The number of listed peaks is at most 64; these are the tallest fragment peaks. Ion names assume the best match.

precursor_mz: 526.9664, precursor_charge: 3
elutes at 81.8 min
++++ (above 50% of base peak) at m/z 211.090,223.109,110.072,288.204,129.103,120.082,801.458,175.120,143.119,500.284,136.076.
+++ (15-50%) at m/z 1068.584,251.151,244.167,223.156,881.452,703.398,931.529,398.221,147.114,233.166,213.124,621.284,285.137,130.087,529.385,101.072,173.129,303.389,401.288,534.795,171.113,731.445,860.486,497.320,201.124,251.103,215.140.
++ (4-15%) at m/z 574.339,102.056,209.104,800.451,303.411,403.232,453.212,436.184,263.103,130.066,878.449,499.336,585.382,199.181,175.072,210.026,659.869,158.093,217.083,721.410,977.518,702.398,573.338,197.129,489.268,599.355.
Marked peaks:
  175.120 y1 +R
  288.204 y2 +L
  401.288 y3 +L
  529.385 y4 +K
  731.445 y6 +SD
  860.486 y7 +E
  931.529 y8 +A
  1068.584 y9 +H
  534.795 y9^2+
  659.869 y11^2+ +HI
  489.268 y12^3+ +F
  398.221 b3 +IFH
  158.093 y1-NH3
  233.166 a2
  102.056 E immonium
  110.072 H immonium
  120.082 F immonium
Proposed sequence: IFHIHAESDKLLR
Posterior probability: 99%
PTMs: none; Monoisotopic mass: 1577.8678 Da; Intensity explained: 32%; Bond coverage: 11 of 12; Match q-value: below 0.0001

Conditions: The sample was prepared from Drosophila melanogaster. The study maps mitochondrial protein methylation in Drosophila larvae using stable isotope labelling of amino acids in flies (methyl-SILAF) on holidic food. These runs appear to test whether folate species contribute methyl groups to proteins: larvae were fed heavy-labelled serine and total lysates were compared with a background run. Protein cleavage by trypsin. The spectra were recorded with HCD fragmentation.